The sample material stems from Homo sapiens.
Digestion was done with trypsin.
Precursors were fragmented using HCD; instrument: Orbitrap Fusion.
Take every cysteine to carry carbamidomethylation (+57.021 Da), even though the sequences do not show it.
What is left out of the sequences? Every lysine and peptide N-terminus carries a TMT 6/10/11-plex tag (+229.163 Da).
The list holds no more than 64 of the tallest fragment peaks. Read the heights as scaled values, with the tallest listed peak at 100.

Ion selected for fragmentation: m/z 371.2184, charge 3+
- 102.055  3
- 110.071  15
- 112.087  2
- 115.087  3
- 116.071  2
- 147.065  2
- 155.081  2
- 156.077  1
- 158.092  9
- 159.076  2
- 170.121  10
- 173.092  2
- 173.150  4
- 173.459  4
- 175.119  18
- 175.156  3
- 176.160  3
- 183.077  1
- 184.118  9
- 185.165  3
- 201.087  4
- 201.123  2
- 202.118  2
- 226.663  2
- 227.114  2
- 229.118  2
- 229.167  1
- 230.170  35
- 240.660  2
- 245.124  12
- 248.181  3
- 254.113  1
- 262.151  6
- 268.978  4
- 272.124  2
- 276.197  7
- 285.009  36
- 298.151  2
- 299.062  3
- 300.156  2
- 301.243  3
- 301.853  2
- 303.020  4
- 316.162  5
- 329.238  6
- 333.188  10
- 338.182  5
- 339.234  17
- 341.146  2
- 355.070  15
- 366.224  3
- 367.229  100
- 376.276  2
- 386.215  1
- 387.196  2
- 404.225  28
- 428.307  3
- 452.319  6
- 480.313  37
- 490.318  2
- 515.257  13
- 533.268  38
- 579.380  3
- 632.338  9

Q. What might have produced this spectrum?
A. HLVEAASR (prob. 0.99)

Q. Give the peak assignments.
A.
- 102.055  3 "immonium E"
- 110.071  15 "immonium H"
- 112.087  2 "immonium R-17"
- 115.087  3 "unassigned"
- 116.071  2 "unassigned"
- 147.065  2 "unassigned"
- 155.081  2 "unassigned"
- 156.077  1 "unassigned"
- 158.092  9 "y1-17"
- 159.076  2 "internal AS"
- 170.121  10 "unassigned"
- 173.092  2 "internal EA-28"
- 173.150  4 "unassigned"
- 173.459  4 "unassigned"
- 175.119  18 "y1"
- 175.156  3 "unassigned"
- 176.160  3 "unassigned"
- 183.077  1 "internal EA-18"
- 184.118  9 "b1^2+"
- 185.165  3 "unassigned"
- 201.087  4 "internal EA"
- 201.123  2 "internal VE-28"
- 202.118  2 "unassigned"
- 226.663  2 "unassigned"
- 227.114  2 "unassigned"
- 229.118  2 "internal VE"
- 229.167  1 "unassigned"
- 230.170  35 "intact tag"
- 240.660  2 "b2^2+"
- 245.124  12 "y2-17"
- 248.181  3 "unassigned"
- 254.113  1 "internal EAA-18"
- 262.151  6 "y2"
- 268.978  4 "unassigned"
- 272.124  2 "internal EAA"
- 276.197  7 "unassigned"
- 285.009  36 "unassigned"
- 298.151  2 "unassigned"
- 299.062  3 "unassigned"
- 300.156  2 "internal VEA"
- 301.243  3 "unassigned"
- 301.853  2 "unassigned"
- 303.020  4 "unassigned"
- 316.162  5 "y3-17"
- 329.238  6 "unassigned"
- 333.188  10 "y3"
- 338.182  5 "unassigned"
- 339.234  17 "a1"
- 341.146  2 "unassigned"
- 355.070  15 "unassigned"
- 366.224  3 "unassigned"
- 367.229  100 "b1"
- 376.276  2 "unassigned"
- 386.215  1 "y4-18"
- 387.196  2 "y4-17"
- 404.225  28 "y4"
- 428.307  3 "unassigned"
- 452.319  6 "a2"
- 480.313  37 "b2"
- 490.318  2 "unassigned"
- 515.257  13 "y5-18"
- 533.268  38 "y5"
- 579.380  3 "b3"
- 632.338  9 "y6"

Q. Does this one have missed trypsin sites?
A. None were missed.

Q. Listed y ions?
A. y1, y2, y3, y4, y5 and y6.

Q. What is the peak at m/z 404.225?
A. It is y4 at m/z 404.225: the last 4 residues (AASR), charge 1+.